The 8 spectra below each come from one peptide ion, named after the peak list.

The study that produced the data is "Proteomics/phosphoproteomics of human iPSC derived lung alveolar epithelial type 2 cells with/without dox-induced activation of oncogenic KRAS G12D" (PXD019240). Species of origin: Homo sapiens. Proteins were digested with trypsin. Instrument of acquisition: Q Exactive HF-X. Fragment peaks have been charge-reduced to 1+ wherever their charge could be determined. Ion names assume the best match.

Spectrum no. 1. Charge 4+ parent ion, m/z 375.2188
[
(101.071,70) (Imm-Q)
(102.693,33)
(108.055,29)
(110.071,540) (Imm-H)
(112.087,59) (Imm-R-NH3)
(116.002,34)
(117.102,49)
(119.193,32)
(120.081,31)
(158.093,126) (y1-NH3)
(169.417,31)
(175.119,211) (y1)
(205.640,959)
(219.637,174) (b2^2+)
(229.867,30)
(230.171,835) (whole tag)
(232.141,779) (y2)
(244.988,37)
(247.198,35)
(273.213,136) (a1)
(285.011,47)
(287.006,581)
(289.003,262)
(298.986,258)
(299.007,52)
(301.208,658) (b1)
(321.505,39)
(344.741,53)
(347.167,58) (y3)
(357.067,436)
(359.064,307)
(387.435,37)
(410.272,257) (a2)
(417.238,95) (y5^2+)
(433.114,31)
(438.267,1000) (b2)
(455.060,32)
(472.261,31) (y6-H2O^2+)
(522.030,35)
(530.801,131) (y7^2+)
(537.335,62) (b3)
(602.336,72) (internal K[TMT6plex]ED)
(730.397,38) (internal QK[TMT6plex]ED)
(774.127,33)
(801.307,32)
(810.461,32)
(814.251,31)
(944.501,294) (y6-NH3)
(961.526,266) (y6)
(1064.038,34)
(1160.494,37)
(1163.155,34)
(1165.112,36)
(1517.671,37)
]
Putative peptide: [TMT6plex]-AHVQK[TMT6plex]EDGR
Match probability: 99%
PTMs: a TMT 6/10/11-plex tag on the N-terminus and a TMT 6/10/11-plex tag on K5; Chemical formula: C58[13C]8H110N18[15N]2O19; Backbone bonds with an ion: 7 of 8; Precursor neutral mass: 1496.846 Da

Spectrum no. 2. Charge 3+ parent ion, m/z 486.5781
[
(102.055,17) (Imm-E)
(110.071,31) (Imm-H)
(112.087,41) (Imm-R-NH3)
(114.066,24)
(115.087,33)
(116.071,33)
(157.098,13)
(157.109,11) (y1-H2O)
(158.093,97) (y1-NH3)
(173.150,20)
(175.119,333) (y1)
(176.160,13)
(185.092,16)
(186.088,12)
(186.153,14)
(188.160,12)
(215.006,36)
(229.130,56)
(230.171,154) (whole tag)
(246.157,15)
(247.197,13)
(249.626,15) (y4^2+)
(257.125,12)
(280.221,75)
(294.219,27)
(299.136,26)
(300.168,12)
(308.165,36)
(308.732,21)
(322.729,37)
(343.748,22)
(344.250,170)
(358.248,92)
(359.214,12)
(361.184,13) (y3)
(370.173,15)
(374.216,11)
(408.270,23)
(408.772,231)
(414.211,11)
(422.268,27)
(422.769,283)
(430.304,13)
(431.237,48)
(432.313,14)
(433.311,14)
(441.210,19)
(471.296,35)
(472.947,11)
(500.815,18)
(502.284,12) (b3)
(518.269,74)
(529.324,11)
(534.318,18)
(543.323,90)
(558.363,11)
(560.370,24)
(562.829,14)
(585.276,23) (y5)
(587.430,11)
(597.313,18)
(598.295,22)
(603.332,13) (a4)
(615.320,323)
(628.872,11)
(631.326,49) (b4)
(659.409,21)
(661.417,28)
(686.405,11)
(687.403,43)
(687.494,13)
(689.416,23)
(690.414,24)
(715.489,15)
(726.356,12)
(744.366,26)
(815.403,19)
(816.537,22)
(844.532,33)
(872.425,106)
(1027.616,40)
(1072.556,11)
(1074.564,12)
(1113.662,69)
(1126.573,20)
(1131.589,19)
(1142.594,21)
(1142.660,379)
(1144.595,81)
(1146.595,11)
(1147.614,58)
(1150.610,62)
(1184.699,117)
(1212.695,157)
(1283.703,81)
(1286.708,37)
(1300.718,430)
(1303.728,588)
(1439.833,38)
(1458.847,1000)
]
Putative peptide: [TMT6plex]-QSGELESHADR
Match probability: 90%
PTMs: a TMT 6/10/11-plex tag on the N-terminus; Chemical formula: C56[13C]4H97N18[15N]O23; Backbone bonds with an ion: 6 of 10; Precursor neutral mass: 1456.712 Da

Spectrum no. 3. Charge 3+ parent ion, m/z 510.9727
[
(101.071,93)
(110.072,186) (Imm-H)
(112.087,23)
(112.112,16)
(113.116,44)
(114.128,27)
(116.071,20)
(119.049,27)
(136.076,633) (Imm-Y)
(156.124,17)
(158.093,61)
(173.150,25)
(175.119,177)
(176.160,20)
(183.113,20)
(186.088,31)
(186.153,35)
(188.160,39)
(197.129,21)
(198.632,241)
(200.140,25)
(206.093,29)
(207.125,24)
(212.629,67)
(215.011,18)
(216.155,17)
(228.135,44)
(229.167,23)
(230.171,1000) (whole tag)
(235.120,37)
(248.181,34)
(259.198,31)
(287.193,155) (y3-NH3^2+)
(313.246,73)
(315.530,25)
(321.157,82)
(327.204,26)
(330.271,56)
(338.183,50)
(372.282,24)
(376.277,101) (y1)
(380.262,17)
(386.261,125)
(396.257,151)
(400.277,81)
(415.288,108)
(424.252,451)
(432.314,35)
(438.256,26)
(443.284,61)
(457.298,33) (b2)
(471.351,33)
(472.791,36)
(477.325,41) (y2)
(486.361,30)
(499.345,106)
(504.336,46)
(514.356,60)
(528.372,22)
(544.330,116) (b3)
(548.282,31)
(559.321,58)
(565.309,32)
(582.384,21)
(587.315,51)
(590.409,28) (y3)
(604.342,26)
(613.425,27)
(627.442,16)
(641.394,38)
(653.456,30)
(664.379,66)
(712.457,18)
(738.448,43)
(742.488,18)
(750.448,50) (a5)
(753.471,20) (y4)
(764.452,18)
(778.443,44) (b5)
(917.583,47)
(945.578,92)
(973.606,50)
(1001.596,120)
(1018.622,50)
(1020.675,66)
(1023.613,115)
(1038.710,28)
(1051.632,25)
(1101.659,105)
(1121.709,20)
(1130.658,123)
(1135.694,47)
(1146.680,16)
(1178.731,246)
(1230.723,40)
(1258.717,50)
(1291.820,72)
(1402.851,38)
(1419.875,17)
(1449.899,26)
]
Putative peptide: [TMT6plex]-INSPHYLTK[TMT6plex]
Match probability: 99%
PTMs: a TMT 6/10/11-plex tag on the N-terminus and a TMT 6/10/11-plex tag on K9; Chemical formula: C65[13C]8H117N15[15N]2O18; Backbone bonds with an ion: 6 of 8; Precursor neutral mass: 1529.896 Da

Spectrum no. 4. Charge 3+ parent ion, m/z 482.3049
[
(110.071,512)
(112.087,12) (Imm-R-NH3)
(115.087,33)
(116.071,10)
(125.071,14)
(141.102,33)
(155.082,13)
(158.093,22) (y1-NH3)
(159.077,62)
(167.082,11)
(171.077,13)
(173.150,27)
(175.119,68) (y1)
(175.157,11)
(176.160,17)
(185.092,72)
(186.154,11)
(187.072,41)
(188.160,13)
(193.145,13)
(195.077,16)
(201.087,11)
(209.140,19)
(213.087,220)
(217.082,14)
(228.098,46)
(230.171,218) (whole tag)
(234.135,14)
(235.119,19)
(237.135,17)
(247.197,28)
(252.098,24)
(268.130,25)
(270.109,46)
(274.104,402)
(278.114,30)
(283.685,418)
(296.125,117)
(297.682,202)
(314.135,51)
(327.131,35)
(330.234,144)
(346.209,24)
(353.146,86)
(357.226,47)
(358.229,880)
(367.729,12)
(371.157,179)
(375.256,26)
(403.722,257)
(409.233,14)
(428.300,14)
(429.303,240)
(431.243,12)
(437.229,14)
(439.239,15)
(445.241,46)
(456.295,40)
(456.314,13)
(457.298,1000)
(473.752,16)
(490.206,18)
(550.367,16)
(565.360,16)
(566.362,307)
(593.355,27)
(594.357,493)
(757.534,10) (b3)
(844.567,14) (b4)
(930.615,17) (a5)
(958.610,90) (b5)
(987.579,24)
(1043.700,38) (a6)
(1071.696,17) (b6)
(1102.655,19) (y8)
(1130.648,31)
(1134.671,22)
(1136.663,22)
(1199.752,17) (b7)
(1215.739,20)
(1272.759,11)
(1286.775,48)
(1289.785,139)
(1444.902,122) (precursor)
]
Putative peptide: [TMT6plex]-LGK[TMT6plex]SNIQAR
Match probability: 90%
PTMs: a TMT 6/10/11-plex tag on the N-terminus and a TMT 6/10/11-plex tag on K3; Chemical formula: C57[13C]8H115N17[15N]2O17; Backbone bonds with an ion: 7 of 8; Precursor neutral mass: 1443.893 Da

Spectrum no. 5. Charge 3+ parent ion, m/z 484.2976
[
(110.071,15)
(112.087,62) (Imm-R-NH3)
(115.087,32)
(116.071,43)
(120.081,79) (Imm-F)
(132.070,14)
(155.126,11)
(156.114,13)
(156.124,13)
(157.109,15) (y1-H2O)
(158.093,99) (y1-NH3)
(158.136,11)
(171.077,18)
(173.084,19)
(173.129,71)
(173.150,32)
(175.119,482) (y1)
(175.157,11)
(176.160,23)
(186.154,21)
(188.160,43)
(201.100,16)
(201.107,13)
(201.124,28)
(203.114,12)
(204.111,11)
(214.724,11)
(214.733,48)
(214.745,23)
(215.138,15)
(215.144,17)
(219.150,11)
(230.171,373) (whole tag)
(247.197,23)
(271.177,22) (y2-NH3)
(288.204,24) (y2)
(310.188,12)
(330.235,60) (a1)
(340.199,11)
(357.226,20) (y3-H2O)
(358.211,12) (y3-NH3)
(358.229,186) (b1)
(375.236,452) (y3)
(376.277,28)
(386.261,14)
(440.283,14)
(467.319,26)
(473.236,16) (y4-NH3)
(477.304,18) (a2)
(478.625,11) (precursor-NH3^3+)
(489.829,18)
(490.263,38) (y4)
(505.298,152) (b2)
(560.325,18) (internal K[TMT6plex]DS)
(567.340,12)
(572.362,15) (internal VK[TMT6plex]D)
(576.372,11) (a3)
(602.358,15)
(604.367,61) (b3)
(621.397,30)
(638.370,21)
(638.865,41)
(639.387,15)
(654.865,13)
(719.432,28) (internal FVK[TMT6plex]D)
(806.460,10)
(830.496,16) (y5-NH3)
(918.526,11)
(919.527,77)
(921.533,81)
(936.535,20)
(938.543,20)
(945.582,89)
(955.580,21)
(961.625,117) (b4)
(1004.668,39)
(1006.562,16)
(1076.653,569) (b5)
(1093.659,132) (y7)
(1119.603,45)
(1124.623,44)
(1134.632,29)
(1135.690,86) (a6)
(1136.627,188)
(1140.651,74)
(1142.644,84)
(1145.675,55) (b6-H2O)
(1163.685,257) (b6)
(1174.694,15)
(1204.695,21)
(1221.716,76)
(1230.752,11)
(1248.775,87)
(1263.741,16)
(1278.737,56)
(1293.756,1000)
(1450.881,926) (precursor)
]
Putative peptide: [TMT6plex]-QFVK[TMT6plex]DSIR
Match probability: 99%
PTMs: a TMT 6/10/11-plex tag on the N-terminus and a TMT 6/10/11-plex tag on K4; Chemical formula: C60[13C]8H113N15[15N]2O17; Backbone bonds with an ion: 7 of 7; Precursor neutral mass: 1449.871 Da

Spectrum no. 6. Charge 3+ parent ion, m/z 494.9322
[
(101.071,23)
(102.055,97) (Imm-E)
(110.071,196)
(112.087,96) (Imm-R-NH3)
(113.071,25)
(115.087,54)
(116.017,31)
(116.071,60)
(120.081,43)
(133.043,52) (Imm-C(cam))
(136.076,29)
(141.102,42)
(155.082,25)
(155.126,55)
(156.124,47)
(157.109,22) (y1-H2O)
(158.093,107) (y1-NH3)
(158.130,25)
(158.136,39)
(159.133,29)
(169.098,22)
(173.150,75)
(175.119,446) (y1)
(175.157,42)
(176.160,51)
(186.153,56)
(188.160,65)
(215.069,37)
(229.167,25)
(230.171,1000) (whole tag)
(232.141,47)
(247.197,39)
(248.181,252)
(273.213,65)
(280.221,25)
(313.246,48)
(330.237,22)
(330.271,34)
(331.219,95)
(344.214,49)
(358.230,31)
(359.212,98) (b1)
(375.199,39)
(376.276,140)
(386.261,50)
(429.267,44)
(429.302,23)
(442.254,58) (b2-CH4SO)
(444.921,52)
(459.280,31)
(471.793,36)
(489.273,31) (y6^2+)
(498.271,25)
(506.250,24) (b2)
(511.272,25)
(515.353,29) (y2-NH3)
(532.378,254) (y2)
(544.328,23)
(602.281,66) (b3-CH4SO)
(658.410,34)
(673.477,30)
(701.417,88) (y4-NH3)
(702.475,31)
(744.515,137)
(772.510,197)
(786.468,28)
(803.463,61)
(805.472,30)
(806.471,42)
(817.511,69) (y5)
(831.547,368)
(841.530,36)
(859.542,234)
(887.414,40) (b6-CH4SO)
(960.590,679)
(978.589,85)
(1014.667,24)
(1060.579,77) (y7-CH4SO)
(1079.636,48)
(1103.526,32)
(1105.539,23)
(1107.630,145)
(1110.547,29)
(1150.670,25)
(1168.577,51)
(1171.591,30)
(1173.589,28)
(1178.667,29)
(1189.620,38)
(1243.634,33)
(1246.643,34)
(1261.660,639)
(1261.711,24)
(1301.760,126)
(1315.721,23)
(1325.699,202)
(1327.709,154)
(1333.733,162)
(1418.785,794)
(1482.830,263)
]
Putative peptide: [TMT6plex]-EM[Oxidation]C[Carbamidomethyl]VGEK[TMT6plex]R
Match probability: 90%
PTMs: a TMT 6/10/11-plex tag on the N-terminus, oxidation on M2, carbamidomethylation on C3 and a TMT 6/10/11-plex tag on K7; Chemical formula: C55[13C]8H109N15[15N]2O19S2; Backbone bonds with an ion: 5 of 7; Precursor neutral mass: 1481.775 Da

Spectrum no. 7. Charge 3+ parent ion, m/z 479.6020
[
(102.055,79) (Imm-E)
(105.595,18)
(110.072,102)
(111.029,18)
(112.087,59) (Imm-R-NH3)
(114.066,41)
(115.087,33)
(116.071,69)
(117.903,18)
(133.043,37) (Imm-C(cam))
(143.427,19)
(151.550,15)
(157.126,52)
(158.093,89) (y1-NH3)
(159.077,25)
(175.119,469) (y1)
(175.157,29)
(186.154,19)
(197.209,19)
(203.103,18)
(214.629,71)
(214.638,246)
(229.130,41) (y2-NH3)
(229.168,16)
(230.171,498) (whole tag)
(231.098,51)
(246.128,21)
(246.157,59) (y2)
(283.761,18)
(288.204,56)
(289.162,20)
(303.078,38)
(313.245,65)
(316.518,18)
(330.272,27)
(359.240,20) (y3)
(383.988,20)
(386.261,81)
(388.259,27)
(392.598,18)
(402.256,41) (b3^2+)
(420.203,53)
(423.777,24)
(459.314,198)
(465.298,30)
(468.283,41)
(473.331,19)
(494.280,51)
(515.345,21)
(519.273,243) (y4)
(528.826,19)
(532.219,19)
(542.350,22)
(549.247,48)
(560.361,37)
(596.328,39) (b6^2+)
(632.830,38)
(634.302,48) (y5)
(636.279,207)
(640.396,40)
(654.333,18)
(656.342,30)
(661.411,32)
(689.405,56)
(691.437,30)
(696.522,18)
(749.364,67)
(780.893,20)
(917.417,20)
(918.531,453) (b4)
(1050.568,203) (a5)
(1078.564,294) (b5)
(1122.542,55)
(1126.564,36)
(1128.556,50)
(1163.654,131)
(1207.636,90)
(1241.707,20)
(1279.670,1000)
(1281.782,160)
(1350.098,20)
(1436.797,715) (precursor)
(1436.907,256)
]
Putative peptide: [TMT6plex]-SK[TMT6plex]EDC[Carbamidomethyl]IAR
Match probability: 98%
PTMs: a TMT 6/10/11-plex tag on the N-terminus, a TMT 6/10/11-plex tag on K2 and carbamidomethylation on C5; Chemical formula: C54[13C]8H107N15[15N]2O19S; Backbone bonds with an ion: 5 of 7; Precursor neutral mass: 1435.784 Da

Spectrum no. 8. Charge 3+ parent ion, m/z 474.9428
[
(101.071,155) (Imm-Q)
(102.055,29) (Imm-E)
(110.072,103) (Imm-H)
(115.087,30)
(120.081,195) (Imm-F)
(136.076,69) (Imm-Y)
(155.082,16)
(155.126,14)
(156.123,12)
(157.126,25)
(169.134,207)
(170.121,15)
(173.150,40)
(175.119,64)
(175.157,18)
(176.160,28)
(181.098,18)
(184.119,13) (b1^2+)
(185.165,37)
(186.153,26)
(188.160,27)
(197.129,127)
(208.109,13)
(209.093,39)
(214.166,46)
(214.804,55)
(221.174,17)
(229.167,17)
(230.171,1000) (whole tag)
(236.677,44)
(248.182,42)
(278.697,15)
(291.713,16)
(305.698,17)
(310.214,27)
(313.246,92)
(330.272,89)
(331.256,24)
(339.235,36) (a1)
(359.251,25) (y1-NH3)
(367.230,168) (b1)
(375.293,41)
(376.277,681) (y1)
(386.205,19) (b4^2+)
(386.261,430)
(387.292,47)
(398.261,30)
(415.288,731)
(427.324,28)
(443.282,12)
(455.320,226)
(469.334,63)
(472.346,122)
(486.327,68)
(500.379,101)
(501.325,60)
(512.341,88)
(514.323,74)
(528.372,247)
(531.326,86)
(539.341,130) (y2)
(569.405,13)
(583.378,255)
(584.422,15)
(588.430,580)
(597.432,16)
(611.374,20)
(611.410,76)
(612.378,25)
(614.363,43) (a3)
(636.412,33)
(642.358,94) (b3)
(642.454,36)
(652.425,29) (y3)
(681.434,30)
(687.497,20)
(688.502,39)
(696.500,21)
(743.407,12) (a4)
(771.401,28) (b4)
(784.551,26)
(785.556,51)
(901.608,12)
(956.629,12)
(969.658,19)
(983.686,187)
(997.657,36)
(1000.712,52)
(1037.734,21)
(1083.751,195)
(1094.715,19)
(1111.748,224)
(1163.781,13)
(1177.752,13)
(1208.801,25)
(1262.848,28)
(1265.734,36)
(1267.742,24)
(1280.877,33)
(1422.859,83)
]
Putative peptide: [TMT6plex]-HFQELYK[TMT6plex]
Match probability: 90%
PTMs: a TMT 6/10/11-plex tag on the N-terminus and a TMT 6/10/11-plex tag on K7; Chemical formula: C62[13C]8H105N13[15N]2O16; Backbone bonds with an ion: 5 of 6; Precursor neutral mass: 1421.807 Da